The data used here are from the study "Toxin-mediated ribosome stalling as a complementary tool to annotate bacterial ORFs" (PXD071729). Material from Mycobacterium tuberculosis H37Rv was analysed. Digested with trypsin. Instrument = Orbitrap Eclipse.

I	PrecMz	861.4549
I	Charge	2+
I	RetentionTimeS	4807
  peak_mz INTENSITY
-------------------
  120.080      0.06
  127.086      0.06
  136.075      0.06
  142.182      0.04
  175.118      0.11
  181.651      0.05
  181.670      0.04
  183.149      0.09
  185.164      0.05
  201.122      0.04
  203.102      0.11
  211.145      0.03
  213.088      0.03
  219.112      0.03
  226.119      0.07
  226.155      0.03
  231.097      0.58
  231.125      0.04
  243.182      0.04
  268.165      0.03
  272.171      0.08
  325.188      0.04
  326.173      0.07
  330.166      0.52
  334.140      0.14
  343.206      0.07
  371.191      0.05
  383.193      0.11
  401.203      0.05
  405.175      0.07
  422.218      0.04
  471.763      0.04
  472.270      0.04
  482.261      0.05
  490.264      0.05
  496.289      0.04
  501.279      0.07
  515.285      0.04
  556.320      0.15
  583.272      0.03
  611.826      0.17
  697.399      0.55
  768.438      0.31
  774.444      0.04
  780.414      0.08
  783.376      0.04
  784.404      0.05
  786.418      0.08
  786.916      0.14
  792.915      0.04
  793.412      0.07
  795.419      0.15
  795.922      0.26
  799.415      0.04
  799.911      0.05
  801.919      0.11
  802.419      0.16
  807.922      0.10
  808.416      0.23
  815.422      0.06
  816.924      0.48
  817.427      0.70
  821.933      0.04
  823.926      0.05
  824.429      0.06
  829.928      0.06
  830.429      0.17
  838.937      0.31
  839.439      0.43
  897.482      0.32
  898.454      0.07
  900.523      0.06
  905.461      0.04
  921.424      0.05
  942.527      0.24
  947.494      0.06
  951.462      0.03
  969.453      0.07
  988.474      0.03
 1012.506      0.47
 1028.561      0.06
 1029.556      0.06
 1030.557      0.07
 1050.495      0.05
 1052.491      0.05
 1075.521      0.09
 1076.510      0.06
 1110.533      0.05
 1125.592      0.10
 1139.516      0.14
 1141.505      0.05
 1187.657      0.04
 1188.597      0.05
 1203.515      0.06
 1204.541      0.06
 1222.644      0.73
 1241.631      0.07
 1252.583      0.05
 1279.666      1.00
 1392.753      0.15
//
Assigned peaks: 175.12 [y1] | 183.15 [internal-PI-CO] | 203.10 [a2] | 211.15 [internal-PI] | 213.09 [b2-H2O] | 231.10 [b2] | 268.17 [internal-LGP] | 272.17 [y2] | 326.17 [internal-PID] | 330.17 [b3] | 343.21 [y3] | 383.19 [internal-GPID] | 482.26 [b5-H2O] | 501.28 [y5] | 611.83 [y12++] | 697.40 [y7] | 768.44 [y8] | 802.42 [y16-NH3++] | 897.48 [y9] | 1012.51 [y10] | 1125.59 [y11] | 1222.64 [y12] | 1279.67 [y13] | 1392.75 [y14]
Proposed sequence: TEVLGPIDEAPVSAAPR
Match confidence: 0.99
Modified residues: none
Elemental formula: C75H124N20O26
Matched intensity: 46%
Bonds covered: 13 of 16
Species: Mycobacterium tuberculosis
Residues whose order the peaks leave open: T1-E2, P11-V12, S13-A14